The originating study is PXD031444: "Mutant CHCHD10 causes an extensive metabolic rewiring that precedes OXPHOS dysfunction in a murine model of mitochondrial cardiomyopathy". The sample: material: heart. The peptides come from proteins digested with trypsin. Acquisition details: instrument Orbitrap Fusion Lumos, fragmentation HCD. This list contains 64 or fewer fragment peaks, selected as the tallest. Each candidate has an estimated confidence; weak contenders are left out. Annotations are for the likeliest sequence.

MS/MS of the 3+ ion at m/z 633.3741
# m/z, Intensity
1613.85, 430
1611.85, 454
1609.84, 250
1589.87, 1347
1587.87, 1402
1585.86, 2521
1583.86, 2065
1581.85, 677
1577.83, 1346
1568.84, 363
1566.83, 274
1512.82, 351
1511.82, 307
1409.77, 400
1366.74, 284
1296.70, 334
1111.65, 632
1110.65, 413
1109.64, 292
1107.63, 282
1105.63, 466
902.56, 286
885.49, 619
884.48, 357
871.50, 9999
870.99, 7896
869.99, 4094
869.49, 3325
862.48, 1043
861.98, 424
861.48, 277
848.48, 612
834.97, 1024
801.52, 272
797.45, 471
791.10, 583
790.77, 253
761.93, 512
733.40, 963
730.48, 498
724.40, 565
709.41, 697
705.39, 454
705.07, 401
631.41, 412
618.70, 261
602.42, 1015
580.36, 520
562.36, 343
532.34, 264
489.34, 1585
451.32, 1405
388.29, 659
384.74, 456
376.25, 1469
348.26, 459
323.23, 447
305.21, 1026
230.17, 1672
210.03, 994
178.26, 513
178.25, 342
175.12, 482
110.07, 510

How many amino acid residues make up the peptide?
Residue count: 11.

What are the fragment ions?
451.32 = y1; 580.36 = y2; 709.41 = y3; 1296.70 = y8; 1409.77 = y9; 705.39 = y9++; 761.93 = y10++; 376.25 = b1; 489.34 = b2; 602.42 = b3; 730.48 = b4; 801.52 = b5; 902.56 = b6; 724.40 = b10++; 562.36 = y2-H2O; 848.48 = y4-NH3; 348.26 = a1; 305.21 = whole tag

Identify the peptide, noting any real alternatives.
(+304.21)-AILQATMREEK(+304.21)
Probability correct: 99%

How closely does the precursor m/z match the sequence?
Theoretical m/z 633.3723; mass error +2.8 ppm.

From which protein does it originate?
Aminoacyl tRNA synthase complex-interacting multifunctional protein 1 (Aimp1, P31230), residues 36 to 46.